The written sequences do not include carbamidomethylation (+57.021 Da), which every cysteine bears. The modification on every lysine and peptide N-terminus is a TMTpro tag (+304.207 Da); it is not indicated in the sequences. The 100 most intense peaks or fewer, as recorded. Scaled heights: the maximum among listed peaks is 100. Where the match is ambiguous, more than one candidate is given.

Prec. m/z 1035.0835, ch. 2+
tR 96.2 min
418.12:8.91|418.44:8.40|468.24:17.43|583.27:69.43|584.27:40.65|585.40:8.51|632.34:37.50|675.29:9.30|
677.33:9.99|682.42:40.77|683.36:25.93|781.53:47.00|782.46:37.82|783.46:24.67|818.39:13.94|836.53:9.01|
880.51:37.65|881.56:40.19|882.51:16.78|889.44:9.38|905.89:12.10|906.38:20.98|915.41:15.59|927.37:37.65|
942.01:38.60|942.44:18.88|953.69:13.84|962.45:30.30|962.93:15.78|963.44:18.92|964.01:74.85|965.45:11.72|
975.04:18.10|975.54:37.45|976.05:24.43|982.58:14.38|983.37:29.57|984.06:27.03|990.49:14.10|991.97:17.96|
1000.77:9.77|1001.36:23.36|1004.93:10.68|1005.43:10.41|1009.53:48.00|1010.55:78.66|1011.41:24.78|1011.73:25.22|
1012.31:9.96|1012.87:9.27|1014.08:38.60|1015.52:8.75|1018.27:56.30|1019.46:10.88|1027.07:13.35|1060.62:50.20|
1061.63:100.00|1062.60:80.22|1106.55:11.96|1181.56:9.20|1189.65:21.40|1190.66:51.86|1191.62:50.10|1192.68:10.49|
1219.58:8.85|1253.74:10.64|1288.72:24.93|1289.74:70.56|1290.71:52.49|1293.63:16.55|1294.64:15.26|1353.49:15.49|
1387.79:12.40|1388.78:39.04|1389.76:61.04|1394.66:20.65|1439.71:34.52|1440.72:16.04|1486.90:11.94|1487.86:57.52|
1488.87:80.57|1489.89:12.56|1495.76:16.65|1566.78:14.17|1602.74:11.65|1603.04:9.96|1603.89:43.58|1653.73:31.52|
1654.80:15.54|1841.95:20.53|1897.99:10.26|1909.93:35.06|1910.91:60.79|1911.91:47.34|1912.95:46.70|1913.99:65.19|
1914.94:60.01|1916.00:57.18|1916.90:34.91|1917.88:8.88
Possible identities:
#1 YDVVVEPQLSTLVFR (90%)
Elemental formula: C90[13C]7H154N20[15N]2O27
Precursor mass error: -0.2 ppm
Explained intensity: 14%
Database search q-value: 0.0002
Protein match: Desferrioxamine E biosynthesis protein DesA, Siderophore biosynthesis L-2,4-diaminobutyrate decarboxylase (KY5_2921, A0A291Q8B0)
Neutral mass: 2068.152 Da
Residues the ladder does not order: L9-R15
Annotated peaks: 418.44: y7 2+, 1060.62: y9 +PQ, 1189.65: y10 +E, 1288.72: y11 +V, 1387.79: y12 +V, 1486.90: y13 +V, 468.24: b1 +Y, 583.27: b2 +D, 682.42: b3 +V, 781.53: b4 +V, 880.51: b5 +V, 1009.53: b6 +E, 1106.55: b7 +P

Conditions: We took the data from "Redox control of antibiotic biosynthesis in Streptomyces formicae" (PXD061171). Sample source (organism): Streptomyces formicae. Experimental condition: material: whole-cell biomass; medium: SFM agar; time: 5 days growth. enzyme=trypsin. Acquisition details: instrument Orbitrap Eclipse, fragmentation CID. Fragments were measured at unit resolution, so match them within 0.5 m/z.